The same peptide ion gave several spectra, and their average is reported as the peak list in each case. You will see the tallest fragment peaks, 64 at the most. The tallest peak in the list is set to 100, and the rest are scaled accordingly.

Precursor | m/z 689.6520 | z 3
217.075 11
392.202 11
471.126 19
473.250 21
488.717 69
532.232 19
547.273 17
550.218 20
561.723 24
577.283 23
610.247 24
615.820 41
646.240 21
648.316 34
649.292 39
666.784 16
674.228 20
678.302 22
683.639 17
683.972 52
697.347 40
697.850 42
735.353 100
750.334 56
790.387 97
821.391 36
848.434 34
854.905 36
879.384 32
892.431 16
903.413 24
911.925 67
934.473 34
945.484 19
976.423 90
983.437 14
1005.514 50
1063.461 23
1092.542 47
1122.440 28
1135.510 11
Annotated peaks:
217.075  a2+
392.202  y4+
471.126  b4-NH3+
473.250  y10++
561.723  b8++
577.283  y6+
610.247  b9++
615.820  y12++
646.240  a5+
648.316  y7+
666.784  b10++
674.228  b5+
683.639  p-H2O+++
683.972  p-NH3+++
697.347  y13++
697.850  y13++ 13C
735.353  y8+
790.387  y14++
848.434  y9+
854.905  y15++
903.413  y16-NH3++
911.925  y16++
945.484  y10+
976.423  y17++
1122.440  b8+
Best match: DENEWYREPISANATSGK, probability 0.99
PTMs: none
Monoisotopic mass: 2065.9341 Da
Cleavages seen: 12 of 17

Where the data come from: Organism: Zea mays. Fragmentation by CID.